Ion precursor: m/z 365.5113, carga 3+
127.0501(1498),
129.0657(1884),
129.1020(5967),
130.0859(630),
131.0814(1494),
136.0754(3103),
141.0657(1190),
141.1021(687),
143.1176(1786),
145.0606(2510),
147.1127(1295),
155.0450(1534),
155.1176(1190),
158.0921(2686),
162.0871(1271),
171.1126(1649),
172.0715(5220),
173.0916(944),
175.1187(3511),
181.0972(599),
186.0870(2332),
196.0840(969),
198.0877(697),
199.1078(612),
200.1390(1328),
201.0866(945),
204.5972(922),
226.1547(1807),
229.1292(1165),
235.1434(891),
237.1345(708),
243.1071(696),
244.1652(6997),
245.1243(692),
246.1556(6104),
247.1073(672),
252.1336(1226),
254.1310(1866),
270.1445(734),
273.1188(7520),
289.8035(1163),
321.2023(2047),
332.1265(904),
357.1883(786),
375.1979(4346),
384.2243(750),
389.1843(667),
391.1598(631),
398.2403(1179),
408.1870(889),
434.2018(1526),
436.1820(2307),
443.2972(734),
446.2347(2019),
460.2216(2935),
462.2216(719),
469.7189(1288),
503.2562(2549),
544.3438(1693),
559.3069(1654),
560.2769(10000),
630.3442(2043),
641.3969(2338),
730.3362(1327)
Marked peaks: b2-H2O = 127.05, int GA = 129.07, imm. Y = 136.08, b2 = 145.06, y1-NH3 = 158.09, int AE-CO = 173.09, y1 = 175.12, int GQ = 186.09, int AE = 201.09, y2-NH3 = 229.13, a3 = 245.12, y2 = 246.16, y5^2 = 252.13, b3 = 273.12, y3-H2O = 357.19, y3 = 375.20, a4 = 408.19, b4 = 436.18, y4 = 446.23, y5 = 503.26, y6 = 560.28
Proposed sequence: SGQYVGGAEAR
Probability: 99%
Monoisotopic mass: 1093.5152 Da
Precursor mass error: -2.9 ppm
Share of listed intensity explained: 47%
Protein: Streptavidin (P22629)
Protein positions: 117-127
Protein's organism: Streptomyces avidinii
Residues the ladder does not order: S1-G2

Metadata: Sample source (organism): Marchantia polymorpha. Digestion of the proteins employed trypsin. Which instrument and fragmentation? Orbitrap Exploris 480 and HCD.